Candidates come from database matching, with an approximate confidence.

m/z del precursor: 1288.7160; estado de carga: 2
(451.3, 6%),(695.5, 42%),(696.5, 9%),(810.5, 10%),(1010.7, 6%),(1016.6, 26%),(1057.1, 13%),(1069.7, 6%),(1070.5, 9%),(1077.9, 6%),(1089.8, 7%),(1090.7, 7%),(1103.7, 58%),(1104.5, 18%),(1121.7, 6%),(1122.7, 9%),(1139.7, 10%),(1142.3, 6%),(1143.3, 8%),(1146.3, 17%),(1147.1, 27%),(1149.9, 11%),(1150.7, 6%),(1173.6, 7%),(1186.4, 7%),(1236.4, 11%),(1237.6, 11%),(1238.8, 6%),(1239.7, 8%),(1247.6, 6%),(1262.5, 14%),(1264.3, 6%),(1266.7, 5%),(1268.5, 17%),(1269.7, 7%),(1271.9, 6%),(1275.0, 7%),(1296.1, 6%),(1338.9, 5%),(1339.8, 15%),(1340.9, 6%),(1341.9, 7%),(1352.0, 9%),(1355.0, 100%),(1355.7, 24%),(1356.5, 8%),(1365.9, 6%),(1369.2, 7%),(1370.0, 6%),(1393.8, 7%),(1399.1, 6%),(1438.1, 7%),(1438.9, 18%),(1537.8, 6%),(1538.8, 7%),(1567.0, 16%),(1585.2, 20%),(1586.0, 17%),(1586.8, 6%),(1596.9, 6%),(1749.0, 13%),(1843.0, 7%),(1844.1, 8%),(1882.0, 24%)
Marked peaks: 451.3 = y1 | 695.5 = y3 | 810.5 = y4 | 1139.7 = b7 | 1339.8 = b9 | 1438.9 = b10 | 1567.0 = b11 | 1882.0 = b14 | 1122.7 = b7-NH3 | 1749.0 = b13-H2O | 696.5 = y3 iso1 | 1340.9 = b9 iso1
Ranking:
1. [TMTpro]-EIINTYTEAVQTVDPFK[TMTpro] [0.99]
PTMs: a TMTpro tag on the N-terminus and a TMTpro tag on K17
Molecular formula: C105[13C]14H188N22[15N]4O36
Precursor error: +5.6 ppm
Share of listed intensity explained: 22%
Backbone bonds with an ion: 7 of 16
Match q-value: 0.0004
From protein: Pre-mRNA-splicing factor SYF1 (XAB2, Q9HCS7)
Position in protein: 373-389
Protein's organism: Homo sapiens
Observed mass: 2575.417 Da

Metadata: Species: Homo sapiens. Conditions of this sample: strain: HEK293A; material: cells; extract: streptavidin pulldown of biotinylated proteins; multiplexed conditions: Galphaq(Q209L)-TurboID, Galphaq(wild type)-TurboID, TurboID-CaaX control. The digest was prepared with trypsin. The spectra come from Orbitrap Fusion, and fragmentation was by CID. Low-resolution MS/MS; allow 0.5 m/z on fragment masses.